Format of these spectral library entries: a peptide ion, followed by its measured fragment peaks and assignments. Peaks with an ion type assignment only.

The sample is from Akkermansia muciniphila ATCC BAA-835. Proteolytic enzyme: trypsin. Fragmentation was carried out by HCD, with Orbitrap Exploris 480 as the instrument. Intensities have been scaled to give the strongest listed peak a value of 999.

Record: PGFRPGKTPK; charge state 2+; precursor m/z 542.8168
101.1075 ... 47 (imm. K)
129.1021 ... 337 (y1-H2O)
147.1128 ... 208 (y1)
155.0814 ... 51 (b2)
226.1545 ... 277 (y2-H2O)
244.1653 ... 999 (y2)
327.2034 ... 73 (y3-H2O)
345.2126 ... 119 (y3)
412.2328 ... 43 (b8-H2O^2+)
421.2380 ... 100 (b8^2+)
441.2209 ... 49 (b4-NH3)
458.2505 ... 150 (b4)
460.7584 ... 72 (b9-H2O^2+)
469.7644 ... 118 (b9^2+)
533.8133 ... 449 (p-H2O^2+)
534.3125 ... 449 (p-H2O^2+ iso1)
627.3770 ... 64 (y6)
740.4194 ... 481 (b7)
813.4743 ... 249 (a8)
823.4561 ... 386 (b8-H2O)
841.4682 ... 500 (b8)
987.5765 ... 83 (y9)
ID confidence: 0.99

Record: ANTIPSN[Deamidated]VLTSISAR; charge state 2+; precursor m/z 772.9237
175.1189 ... 23 (y1)
185.0926 ... 13 (internal PS)
186.0874 ... 107 (b2)
259.1393 ... 22 (a3)
269.1244 ... 271 (b3-H2O)
287.1347 ... 298 (b3)
333.1875 ... 22 (y3)
372.2241 ... 23 (a4)
382.2089 ... 87 (b4-H2O)
400.2184 ... 18 (b4)
533.3080 ... 20 (y5)
573.3210 ... 87 (y11^2+)
634.3524 ... 42 (y6)
747.4417 ... 50 (y7)
846.5145 ... 18 (y8)
961.5415 ... 25 (y9)
1048.5767 ... 34 (y10)
1127.6166 ... 29 (y11-H2O)
1145.6342 ... 999 (y11)
1258.7205 ... 15 (y12)
ID confidence: 0.90

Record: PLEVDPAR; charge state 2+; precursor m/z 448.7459
158.0925 ... 12 (y1-NH3)
175.1187 ... 103 (y1)
183.1490 ... 707 (a2)
211.1440 ... 294 (b2)
215.1397 ... 27 (internal LE-CO)
243.1328 ... 41 (internal LE)
312.1918 ... 11 (a3)
325.1972 ... 25 (y3-H2O)
326.1812 ... 67 (y3-NH3)
340.1866 ... 187 (b3)
342.2007 ... 10 (internal LEV)
343.2085 ... 978 (y3)
400.2205 ... 11 (y7^2+)
411.2580 ... 15 (a4)
439.2541 ... 28 (b4)
439.7409 ... 10 (p-H2O^2+)
441.2087 ... 21 (y4-NH3)
458.2357 ... 125 (y4)
554.2815 ... 82 (b5)
557.3041 ... 293 (y5)
668.3372 ... 70 (y6-H2O)
686.3463 ... 999 (y6)
799.4302 ... 644 (y7)
ID confidence: 0.99